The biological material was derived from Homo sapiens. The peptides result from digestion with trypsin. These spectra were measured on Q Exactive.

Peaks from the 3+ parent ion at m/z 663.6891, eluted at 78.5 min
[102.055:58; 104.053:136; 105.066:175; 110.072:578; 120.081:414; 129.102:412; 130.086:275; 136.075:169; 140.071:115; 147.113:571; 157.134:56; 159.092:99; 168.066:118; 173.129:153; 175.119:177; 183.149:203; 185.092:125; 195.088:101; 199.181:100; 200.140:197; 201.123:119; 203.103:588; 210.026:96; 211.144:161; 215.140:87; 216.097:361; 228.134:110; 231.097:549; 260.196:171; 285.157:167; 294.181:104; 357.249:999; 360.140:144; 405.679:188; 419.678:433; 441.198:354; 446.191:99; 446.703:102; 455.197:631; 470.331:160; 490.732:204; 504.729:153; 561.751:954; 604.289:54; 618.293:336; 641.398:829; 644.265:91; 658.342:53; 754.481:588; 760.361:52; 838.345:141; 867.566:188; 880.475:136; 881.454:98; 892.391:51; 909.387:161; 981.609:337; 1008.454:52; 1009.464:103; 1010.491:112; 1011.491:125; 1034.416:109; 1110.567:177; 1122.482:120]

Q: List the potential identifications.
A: TEEFHGHAVNLLGNLPLK
Confidence in the match: very strong

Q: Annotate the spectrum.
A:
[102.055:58 [imm(E)]; 104.053:136 [unassigned]; 105.066:175 [unassigned]; 110.072:578 [imm(H)]; 120.081:414 [imm(F)]; 129.102:412 [y1-18]; 130.086:275 [y1-17]; 136.075:169 [unassigned]; 140.071:115 [unassigned]; 147.113:571 [y1]; 157.134:56 [unassigned]; 159.092:99 [unassigned]; 168.066:118 [unassigned]; 173.129:153 [unassigned]; 175.119:177 [unassigned]; 183.149:203 [LP-28 internal]; 185.092:125 [unassigned]; 195.088:101 [HG internal]; 199.181:100 [unassigned]; 200.140:197 [NL-28 internal]; 201.123:119 [unassigned]; 203.103:588 [a2]; 210.026:96 [unassigned]; 211.144:161 [LP internal]; 215.140:87 [unassigned]; 216.097:361 [unassigned]; 228.134:110 [NL internal]; 231.097:549 [b2]; 260.196:171 [y2]; 285.157:167 [AVN internal]; 294.181:104 [unassigned]; 357.249:999 [y3]; 360.140:144 [b3]; 405.679:188 [unassigned]; 419.678:433 [b7^2]; 441.198:354 [unassigned]; 446.191:99 [b8-18^2]; 446.703:102 [unassigned]; 455.197:631 [b8^2]; 470.331:160 [y4]; 490.732:204 [unassigned]; 504.729:153 [b9^2]; 561.751:954 [b10^2]; 604.289:54 [unassigned]; 618.293:336 [b11^2]; 641.398:829 [y6]; 644.265:91 [b5]; 658.342:53 [unassigned]; 754.481:588 [y7]; 760.361:52 [b14^2]; 838.345:141 [b7]; 867.566:188 [y8]; 880.475:136 [unassigned]; 881.454:98 [unassigned]; 892.391:51 [unassigned]; 909.387:161 [b8]; 981.609:337 [y9]; 1008.454:52 [b9]; 1009.464:103 [unassigned]; 1010.491:112 [unassigned]; 1011.491:125 [unassigned]; 1034.416:109 [unassigned]; 1110.567:177 [unassigned]; 1122.482:120 [b10]]